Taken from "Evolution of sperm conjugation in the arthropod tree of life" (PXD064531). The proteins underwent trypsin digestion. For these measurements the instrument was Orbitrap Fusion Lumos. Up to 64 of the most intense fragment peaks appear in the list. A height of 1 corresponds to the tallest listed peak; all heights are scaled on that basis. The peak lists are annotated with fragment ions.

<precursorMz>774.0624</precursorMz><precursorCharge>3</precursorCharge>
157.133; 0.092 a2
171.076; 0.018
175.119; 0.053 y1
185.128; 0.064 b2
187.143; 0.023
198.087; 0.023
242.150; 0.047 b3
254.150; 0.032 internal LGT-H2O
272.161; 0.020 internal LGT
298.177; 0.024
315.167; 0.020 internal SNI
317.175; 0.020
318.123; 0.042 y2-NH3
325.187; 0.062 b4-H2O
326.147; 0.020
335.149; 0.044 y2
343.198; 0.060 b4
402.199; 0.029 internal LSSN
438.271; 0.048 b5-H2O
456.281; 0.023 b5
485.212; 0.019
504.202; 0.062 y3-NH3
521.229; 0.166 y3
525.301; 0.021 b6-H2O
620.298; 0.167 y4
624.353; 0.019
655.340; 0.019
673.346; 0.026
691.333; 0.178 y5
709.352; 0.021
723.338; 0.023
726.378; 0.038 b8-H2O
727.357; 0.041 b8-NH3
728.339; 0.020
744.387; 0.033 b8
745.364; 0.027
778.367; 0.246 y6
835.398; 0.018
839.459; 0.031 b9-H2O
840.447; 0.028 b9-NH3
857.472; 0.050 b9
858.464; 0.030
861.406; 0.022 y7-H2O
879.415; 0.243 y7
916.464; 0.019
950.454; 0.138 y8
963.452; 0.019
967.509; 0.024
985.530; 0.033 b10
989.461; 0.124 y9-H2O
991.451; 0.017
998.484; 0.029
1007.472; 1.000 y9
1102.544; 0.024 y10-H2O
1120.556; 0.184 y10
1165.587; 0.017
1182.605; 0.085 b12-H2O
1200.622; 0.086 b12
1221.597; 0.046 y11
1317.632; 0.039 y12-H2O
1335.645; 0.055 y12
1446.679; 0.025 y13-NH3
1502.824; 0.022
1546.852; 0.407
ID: ALGTLSSNIQNTIGATSAVWC[Carbamidomethyl]R
Probability correct: 99%
Mods: carbamidomethylation on C21 | Elemental formula: C98H162N30O33S | Cleavages seen: 18 of 21 | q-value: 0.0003 | Observed mass: 2319.165 Da | Specificity: one end was not made by the enzyme | Residues whose order the peaks leave open: A1-L2, S6-N8